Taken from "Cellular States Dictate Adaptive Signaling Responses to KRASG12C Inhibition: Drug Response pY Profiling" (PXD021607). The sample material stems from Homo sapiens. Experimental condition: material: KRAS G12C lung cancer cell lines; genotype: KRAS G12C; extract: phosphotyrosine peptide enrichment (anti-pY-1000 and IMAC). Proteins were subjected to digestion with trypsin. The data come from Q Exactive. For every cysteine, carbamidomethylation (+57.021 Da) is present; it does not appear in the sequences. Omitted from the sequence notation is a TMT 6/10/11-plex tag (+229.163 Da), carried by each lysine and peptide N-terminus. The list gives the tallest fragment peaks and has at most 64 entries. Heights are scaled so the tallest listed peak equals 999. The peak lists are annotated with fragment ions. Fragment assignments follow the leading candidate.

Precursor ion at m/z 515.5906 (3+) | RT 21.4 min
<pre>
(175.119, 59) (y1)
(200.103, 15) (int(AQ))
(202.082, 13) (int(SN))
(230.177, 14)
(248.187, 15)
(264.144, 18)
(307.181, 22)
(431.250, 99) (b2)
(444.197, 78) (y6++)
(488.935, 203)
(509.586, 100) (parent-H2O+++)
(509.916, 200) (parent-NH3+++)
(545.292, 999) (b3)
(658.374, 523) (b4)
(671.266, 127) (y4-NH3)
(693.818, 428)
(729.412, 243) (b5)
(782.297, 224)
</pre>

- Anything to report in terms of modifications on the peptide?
  Yes, as follows: phosphorylation on Y8.

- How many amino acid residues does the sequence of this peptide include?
  10 residues long.

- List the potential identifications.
  * NSNIAQNY[Phospho]RR [near certain, 98%]

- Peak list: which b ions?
  b2, b3, b4 and b5.